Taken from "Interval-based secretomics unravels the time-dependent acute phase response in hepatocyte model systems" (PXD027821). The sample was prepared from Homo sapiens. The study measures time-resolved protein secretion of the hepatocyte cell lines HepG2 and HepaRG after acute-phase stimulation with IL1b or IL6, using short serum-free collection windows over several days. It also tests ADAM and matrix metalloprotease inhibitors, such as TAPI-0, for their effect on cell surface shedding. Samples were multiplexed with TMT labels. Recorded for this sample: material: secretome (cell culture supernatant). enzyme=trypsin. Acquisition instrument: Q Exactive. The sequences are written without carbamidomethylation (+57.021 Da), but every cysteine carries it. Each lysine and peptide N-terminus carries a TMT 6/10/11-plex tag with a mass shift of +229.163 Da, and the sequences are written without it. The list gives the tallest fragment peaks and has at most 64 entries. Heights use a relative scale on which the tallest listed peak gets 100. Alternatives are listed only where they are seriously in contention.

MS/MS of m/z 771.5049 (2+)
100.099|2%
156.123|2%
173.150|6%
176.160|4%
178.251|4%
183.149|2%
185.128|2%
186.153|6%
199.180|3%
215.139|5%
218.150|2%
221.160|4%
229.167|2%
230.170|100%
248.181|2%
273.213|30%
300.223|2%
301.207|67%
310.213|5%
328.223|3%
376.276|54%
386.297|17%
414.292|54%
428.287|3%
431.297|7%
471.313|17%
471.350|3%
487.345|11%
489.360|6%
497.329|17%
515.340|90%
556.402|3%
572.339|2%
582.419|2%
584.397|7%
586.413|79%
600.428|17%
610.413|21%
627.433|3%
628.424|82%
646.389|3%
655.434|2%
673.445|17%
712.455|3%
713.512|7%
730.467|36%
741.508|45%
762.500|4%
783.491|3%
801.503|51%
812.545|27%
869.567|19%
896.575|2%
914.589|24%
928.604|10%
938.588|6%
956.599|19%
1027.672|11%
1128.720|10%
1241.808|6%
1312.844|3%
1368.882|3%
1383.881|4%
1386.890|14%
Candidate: ALTLIAGSPLK
Match confidence: firm
Competing matches: none close
Modified residues: only the fixed ones
Elemental formula: C66[13C]8H130N14[15N]2O18
Calculated monoisotopic mass: 1540.9958 Da
Precursor mass error: -0.4 ppm
Protein: Cullin-associated NEDD8-dissociated protein 1 (CAND1, Q86VP6)
Residues: 631-641
Neutral mass: 1540.995 Da
Order not fixed by the main ion series: none
Fragment matches:
- 185.128: int. IA
- 215.139: int. LT
- 230.170: whole tag
- 273.213: a1
- 301.207: b1
- 310.213: int. LTL-H2O
- 328.223: int. LTL
- 376.276: y1
- 386.297: a2
- 414.292: b2
- 471.350: y2-H2O
- 487.345: a3
- 489.360: y2
- 497.329: b3-H2O
- 515.340: b3
- 586.413: y3
- 600.428: a4
- 610.413: b4-H2O
- 628.424: b4
- 655.434: y4-H2O
- 673.445: y4
- 712.455: y5-H2O
- 713.512: a5
- 730.467: y5
- 741.508: b5
- 762.500: precursor-H2O^2
- 783.491: y6-H2O
- 801.503: y6
- 812.545: b6
- 869.567: b7
- 896.575: y7-H2O
- 914.589: y7
- 928.604: a8
- 938.588: b8-H2O
- 956.599: b8
- 1027.672: y8
- 1128.720: y9
- 1241.808: y10